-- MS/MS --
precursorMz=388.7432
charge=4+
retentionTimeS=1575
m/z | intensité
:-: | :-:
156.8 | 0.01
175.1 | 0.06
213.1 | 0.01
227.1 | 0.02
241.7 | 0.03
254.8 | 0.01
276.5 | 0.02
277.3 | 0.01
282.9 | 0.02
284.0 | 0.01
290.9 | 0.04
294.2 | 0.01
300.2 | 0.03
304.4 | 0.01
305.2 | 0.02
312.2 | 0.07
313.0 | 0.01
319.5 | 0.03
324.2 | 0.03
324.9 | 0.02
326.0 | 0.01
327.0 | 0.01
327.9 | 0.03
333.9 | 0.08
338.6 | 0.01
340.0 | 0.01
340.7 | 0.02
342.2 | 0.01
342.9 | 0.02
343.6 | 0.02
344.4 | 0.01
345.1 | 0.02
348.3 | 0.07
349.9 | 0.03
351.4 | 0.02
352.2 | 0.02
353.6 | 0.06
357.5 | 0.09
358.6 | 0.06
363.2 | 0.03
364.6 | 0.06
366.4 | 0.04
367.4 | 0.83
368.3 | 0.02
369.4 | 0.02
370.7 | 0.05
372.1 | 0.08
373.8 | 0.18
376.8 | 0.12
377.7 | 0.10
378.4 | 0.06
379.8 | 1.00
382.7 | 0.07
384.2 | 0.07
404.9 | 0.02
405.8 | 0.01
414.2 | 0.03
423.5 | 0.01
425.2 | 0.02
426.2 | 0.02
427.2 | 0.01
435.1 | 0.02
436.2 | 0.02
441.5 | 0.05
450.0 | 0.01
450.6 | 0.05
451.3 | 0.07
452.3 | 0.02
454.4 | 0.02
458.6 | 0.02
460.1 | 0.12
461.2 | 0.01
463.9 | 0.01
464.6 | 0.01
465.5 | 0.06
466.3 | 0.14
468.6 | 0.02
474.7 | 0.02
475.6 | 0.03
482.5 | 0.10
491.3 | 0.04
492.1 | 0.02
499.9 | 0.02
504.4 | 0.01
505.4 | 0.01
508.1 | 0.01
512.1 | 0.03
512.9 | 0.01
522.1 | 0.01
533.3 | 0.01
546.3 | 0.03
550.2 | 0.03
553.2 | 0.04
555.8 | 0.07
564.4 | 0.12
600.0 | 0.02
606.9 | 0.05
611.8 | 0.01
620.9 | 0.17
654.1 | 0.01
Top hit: [TMTpro]-RRPIATAGLHR
Chance of being right: 0.99
Mods: a TMTpro tag on the N-terminus; Mass error: -0.3 ppm; Measured neutral mass: 1550.944 Da
Ions assigned: y1+ 175.1 | y2+ 312.2 | b8+++ 376.8 | y3+ 425.2 | b10+++ or y9-NH3++ 460.1 | y4+ 482.5 | b8++ 564.4 | b9++ 620.9

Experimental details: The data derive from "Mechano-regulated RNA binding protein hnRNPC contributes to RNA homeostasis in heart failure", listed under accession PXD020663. Sample source (organism): Homo sapiens. The sample was digested using trypsin. Instrument and fragmentation method: Orbitrap Fusion Lumos, CID. Fragments were measured at unit resolution, so match them within 0.5 m/z.